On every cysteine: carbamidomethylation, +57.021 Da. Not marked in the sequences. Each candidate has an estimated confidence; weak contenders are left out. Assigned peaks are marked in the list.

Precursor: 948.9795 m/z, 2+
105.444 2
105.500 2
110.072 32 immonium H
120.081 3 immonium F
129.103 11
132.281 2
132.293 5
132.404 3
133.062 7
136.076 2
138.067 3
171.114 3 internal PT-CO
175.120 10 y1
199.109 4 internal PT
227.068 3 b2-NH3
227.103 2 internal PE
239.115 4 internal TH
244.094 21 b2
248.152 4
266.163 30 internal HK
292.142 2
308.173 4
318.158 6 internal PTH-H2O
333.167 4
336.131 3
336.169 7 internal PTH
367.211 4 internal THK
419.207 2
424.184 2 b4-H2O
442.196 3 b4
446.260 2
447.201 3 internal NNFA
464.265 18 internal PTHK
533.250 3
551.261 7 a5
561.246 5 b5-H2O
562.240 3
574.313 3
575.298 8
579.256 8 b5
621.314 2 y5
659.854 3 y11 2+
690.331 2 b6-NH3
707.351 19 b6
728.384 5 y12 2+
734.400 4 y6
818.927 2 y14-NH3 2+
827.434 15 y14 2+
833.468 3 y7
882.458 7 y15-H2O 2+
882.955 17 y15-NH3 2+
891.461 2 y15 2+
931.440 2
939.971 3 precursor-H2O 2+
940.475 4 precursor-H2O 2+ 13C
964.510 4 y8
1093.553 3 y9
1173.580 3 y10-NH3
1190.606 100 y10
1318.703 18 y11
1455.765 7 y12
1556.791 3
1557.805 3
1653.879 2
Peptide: DQPTHKPEMVLNNFAR
Match probability: 99%
Competing matches: none
PTMs: none
Chemical formula: C82H129N25O25S
Calculated monoisotopic mass: 1895.9312 Da
Precursor error: +7.0 ppm
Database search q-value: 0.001
Taxon: Candida albicans
Measured neutral mass: 1895.944 Da

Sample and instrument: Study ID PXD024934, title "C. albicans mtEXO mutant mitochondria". The sample comes from Candida albicans. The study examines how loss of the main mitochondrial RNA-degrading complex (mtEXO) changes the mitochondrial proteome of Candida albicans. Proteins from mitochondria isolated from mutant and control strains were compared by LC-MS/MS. The sample: material: isolated mitochondria; extract: FASP trypsin digest. Protease for the digest: trypsin. Instrument = LTQ Orbitrap Elite; fragmentation = HCD.